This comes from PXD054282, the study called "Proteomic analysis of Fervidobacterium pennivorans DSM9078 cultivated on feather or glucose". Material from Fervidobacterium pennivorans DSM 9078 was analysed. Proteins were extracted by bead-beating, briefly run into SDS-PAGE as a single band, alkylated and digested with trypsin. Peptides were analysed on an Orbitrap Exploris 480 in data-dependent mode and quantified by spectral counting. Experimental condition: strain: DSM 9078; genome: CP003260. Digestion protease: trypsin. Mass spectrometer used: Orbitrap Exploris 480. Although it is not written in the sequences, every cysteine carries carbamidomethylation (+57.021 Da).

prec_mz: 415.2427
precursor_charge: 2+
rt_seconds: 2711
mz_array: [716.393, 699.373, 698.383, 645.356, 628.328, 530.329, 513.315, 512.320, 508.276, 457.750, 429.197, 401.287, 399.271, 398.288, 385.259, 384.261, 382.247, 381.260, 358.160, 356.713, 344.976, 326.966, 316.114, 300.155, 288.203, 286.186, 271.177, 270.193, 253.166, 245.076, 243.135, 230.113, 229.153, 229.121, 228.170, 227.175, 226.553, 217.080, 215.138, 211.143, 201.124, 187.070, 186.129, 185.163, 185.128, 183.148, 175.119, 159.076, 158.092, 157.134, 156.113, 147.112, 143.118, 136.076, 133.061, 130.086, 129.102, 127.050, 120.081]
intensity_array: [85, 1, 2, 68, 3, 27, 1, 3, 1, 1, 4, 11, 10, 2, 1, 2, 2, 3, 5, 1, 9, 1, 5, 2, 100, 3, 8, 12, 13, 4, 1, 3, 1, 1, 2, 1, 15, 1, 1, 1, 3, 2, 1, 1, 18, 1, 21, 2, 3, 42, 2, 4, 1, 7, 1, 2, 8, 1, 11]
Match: IADELLR
ID confidence: uncertain, 50%
Close rivals: IADEILR, uncertain, 50%
Measured neutral mass: 828.471 Da
Fragment ions, assuming the first: 288.203 -> y2, 716.393 -> y6, 645.356 -> y5, 157.134 -> a2, 530.329 -> y4, 175.119 -> y1, 185.128 -> b2, 270.193 -> y2-18, 401.287 -> y3, 271.177 -> y2-17, 316.114 -> int ADE, 358.160 -> int DEL, 429.197 -> b4, 245.076 -> int DE, 512.320 -> y4-18, 158.092 -> y1-17, 628.328 -> y5-17, 384.261 -> y3-17, 187.070 -> int AD, 300.155 -> b3, 159.076 -> int AD-28, 698.383 -> y6-18, 227.175 -> int LL, 217.080 -> int DE-28, 699.373 -> y6-17, 215.138 -> int EL-28, 243.135 -> int EL